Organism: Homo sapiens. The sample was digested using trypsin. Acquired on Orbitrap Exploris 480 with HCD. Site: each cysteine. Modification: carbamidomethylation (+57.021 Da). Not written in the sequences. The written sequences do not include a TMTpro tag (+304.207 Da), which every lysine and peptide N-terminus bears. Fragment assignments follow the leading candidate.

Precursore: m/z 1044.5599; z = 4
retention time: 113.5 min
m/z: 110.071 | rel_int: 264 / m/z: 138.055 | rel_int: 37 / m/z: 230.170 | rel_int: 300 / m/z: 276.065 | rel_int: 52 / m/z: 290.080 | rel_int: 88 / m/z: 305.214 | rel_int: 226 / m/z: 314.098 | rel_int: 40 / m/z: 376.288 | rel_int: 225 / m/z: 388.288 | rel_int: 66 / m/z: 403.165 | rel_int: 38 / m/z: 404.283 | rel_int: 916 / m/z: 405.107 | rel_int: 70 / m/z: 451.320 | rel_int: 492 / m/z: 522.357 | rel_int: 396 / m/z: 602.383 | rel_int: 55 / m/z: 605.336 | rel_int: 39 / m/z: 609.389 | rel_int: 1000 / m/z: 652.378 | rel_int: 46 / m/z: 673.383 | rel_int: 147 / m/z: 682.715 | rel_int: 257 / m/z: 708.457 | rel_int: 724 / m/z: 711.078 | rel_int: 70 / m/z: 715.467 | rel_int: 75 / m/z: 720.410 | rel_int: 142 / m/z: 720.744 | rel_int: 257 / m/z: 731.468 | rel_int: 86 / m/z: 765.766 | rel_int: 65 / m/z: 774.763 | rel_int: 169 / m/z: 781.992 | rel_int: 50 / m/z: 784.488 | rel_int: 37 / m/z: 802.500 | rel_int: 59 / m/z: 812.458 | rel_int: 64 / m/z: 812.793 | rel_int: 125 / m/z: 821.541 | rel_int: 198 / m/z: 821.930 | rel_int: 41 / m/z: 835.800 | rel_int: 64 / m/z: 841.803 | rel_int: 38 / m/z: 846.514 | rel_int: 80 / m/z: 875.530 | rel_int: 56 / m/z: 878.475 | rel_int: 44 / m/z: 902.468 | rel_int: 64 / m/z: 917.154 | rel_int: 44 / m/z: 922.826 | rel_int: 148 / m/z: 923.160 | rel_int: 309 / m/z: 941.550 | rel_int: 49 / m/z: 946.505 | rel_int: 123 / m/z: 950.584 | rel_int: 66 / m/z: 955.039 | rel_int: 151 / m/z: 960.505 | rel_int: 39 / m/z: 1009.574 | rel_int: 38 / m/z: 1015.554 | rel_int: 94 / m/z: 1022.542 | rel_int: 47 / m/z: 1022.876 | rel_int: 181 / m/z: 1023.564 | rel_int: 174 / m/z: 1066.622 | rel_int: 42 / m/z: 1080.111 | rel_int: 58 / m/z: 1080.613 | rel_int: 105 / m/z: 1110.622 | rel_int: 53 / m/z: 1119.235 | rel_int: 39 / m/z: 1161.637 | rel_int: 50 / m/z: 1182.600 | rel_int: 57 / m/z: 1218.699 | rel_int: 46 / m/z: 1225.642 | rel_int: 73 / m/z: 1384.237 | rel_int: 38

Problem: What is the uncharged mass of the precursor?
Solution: 4174.210 Da, found by subtracting 1.00728 from the m/z and multiplying the difference by 4.

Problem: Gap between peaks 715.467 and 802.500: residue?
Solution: The gap comes to 87.033. The residue that fits is serine (S), residue mass 87.032.

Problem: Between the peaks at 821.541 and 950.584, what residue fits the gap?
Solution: A difference of 129.043 is observed; it matches glutamate (E), residue mass 129.043.

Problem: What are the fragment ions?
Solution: 451.320 = y1+ | 522.357 = y2+ | 609.389 = y3+ | 708.457 = y4+ | 821.541 = y5+ | 950.584 = y6+ | 1110.622 = y7+ | 1225.642 = y8+ | 404.283 = b1+ | 602.383 = b3+ | 715.467 = b4+ | 802.500 = b5+ | 731.468 = b8++ | 781.992 = b9++ | 846.514 = b10++ | 955.039 = b12++ | 1023.564 = b13++ | 682.715 = b13+++ | 1080.111 = b14++ | 720.410 = b14+++ | 1161.637 = b15++ | 774.763 = b15+++ | 812.458 = b16+++ | 922.826 = b19+++ | 946.505 = b20+++ | 1022.542 = b22+++ | 784.488 = b5-H2O+ | 376.288 = a1+ | 276.065 = int. DC | 290.080 = int. CE | 403.165 = int. CEI | 405.107 = int. DCE | 110.071 = imm. H | 305.214 = cleaved tag | 720.744 = b14+++ isotope | 812.793 = b16+++ isotope | 923.160 = b19+++ isotope | 1080.613 = b14++ isotope

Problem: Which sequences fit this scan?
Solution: VPTISINKTEGCHIYLSEDALDCEIVSAK
Est. probability: 99%

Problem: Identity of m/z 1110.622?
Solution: The peak at m/z 1110.622 is y7+: the last 7 residues (CEIVSAK), charge 1+.